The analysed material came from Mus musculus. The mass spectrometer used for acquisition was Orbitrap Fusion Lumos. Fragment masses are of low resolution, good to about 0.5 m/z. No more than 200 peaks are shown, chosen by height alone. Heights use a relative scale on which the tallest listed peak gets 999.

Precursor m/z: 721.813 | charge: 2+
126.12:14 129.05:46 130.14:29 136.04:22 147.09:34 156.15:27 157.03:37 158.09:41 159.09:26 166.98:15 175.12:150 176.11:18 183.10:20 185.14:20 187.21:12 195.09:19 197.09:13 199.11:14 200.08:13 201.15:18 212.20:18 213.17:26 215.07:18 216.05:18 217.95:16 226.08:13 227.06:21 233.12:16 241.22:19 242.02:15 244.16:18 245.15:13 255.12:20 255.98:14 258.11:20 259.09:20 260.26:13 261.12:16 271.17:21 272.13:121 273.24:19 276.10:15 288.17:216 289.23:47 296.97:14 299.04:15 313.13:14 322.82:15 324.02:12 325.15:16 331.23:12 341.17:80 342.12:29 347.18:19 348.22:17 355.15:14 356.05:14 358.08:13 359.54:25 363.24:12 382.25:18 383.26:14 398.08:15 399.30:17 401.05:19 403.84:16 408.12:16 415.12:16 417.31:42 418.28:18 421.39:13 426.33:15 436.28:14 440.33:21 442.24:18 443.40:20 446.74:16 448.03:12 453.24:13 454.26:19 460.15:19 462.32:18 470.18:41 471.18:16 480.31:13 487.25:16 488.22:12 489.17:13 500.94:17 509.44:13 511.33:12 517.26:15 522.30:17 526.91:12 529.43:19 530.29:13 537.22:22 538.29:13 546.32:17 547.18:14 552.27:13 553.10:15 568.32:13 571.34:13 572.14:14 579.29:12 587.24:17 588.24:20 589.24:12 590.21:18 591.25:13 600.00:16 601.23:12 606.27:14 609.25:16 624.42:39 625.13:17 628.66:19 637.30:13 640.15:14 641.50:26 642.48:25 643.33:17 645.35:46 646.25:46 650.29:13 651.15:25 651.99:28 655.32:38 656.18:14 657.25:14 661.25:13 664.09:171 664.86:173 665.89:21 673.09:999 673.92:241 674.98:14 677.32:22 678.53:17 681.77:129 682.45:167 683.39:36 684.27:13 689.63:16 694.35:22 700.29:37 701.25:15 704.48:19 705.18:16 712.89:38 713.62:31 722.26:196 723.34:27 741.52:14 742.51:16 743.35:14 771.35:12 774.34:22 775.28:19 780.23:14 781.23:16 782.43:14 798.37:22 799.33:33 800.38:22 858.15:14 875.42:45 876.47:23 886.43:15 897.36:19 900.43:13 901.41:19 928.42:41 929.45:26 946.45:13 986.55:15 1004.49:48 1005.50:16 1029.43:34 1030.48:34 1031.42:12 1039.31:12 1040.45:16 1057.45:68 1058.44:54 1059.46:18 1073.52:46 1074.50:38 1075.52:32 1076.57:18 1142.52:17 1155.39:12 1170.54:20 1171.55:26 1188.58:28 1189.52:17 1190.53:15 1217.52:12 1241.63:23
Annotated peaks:
129.05,a1
157.03,y1-H2O
158.09,y1-NH3
175.12,y1
255.12,b2-NH3
271.17,y2-NH3
272.13,b2
288.17,y2
341.17,b3-H3PO4
417.31,y3
470.18,b4-H3PO4
471.18,b4-H3PO4 13C
537.22,y9-H3PO4++
645.35,y5
651.15,b5-H2O
673.09,precursor-H3PO4++
700.29,b6-H3PO4
701.25,b6-H3PO4 13C
712.89,precursor-H2O++
774.34,y6
798.37,b6
799.33,b7-H3PO4
800.38,b7-H3PO4 13C
875.42,y7
876.47,y7 13C
928.42,b8-H3PO4
929.45,b8-H3PO4 13C
1004.49,y8
1005.50,y8 13C
1057.45,b9-H3PO4
1058.44,b9-H3PO4 13C
1073.52,y9-H3PO4
1074.50,y9-H3PO4 13C
1171.55,y9
1188.58,y10-H3PO4
1189.52,y10-H3PO4 13C
Likeliest peptide: RDS[+79.9663]ETEVEELR 99%
Modifications: phosphorylation on S3
Monoisotopic mass: 1441.6086 Da
Matched intensity: 40%
From protein: Oxidation resistance protein 1 (Oxr1, Q4KMM3)
Position in protein: 486-496